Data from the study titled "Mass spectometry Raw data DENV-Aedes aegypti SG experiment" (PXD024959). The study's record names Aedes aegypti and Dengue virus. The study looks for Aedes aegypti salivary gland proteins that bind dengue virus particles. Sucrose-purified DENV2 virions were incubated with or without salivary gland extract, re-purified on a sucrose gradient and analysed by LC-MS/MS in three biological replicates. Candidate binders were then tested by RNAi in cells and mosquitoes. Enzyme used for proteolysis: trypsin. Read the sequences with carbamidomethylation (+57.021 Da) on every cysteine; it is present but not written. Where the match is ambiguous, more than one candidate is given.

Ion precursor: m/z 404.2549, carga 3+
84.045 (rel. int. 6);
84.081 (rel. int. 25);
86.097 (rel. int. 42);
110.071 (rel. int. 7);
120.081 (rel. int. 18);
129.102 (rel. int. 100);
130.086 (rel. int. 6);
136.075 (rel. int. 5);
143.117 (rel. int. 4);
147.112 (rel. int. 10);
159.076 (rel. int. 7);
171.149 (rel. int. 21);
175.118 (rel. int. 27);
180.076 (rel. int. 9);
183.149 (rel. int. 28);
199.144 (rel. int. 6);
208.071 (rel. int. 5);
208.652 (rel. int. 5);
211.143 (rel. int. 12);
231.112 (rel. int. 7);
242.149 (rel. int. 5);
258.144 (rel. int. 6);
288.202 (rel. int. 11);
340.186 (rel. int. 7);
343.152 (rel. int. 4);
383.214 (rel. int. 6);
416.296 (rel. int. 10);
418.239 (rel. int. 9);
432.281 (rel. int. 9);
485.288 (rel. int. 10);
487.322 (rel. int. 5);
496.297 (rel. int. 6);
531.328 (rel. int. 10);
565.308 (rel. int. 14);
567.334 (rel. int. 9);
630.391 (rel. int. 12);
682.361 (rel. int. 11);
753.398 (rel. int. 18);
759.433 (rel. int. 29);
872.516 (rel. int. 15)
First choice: LKPLEVDLKR (high, 99%)
PTMs: none | Molecular formula: C55H99N15O15 | Theoretical neutral mass: 1209.7445 Da | Precursor mass error: -1.3 ppm | Explained intensity: 35% | Backbone bonds with an ion: 7 of 9 | Precursor neutral mass: 1209.743 Da | Order taken from the database: L1-K2, L8-K9
Identified fragments:
  84.045 imm. E-H2O
  84.081 imm. K-NH3
  86.097 imm. L/I
  175.118 y1
  208.652 y3++
  340.186 internal PLE
  416.296 y3
  485.288 y8++
  531.328 y4
  630.391 y5
  759.433 y6
  872.516 y7